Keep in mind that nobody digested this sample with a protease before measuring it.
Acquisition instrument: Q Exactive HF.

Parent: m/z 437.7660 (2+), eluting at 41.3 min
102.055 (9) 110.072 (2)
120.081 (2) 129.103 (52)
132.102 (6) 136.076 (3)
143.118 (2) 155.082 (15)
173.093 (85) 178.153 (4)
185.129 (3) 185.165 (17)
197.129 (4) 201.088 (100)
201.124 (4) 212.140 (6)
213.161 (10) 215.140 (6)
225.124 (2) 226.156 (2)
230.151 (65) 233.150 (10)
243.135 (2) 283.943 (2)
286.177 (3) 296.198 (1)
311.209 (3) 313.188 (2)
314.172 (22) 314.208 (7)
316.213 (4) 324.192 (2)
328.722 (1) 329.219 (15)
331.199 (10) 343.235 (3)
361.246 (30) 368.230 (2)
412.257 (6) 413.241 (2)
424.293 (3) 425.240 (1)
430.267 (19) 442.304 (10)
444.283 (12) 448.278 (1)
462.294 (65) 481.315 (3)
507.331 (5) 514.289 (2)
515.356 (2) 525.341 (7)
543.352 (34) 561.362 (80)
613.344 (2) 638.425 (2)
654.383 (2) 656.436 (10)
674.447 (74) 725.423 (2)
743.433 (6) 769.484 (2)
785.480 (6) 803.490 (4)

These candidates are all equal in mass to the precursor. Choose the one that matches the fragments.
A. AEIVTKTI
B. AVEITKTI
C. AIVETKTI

The answer is A.

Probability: 99%
Peak labels: 102.055 (imm(E)); 132.102 (y1+); 173.093 (a2+); 185.165 (internal IV-CO); 201.088 (b2+); 201.124 (internal VT); 212.140 (internal TK-H2O); 213.161 (internal IV); 215.140 (y2-H2O+); 225.124 (internal EI-H2O); 230.151 (internal TK); 233.150 (y2+); 243.135 (internal EI); 286.177 (a3+); 296.198 (internal IVT-H2O); 311.209 (internal VTK-H2O); 313.188 (internal TKT-H2O); 314.172 (b3+); 314.208 (internal IVT); 328.722 (y6-H2O++); 329.219 (internal VTK); 331.199 (internal TKT); 343.235 (y3-H2O+); 361.246 (y3+); 413.241 (b4+); 430.267 (internal VTKT); 442.304 (internal IVTK); 444.283 (y4-H2O+); 462.294 (y4+); 514.289 (b5+); 543.352 (y5-H2O+); 561.362 (y5+); 656.436 (y6-H2O+); 674.447 (y6+); 725.423 (b7-H2O+); 743.433 (b7+); 785.480 (y7-H2O+); 803.490 (y7+)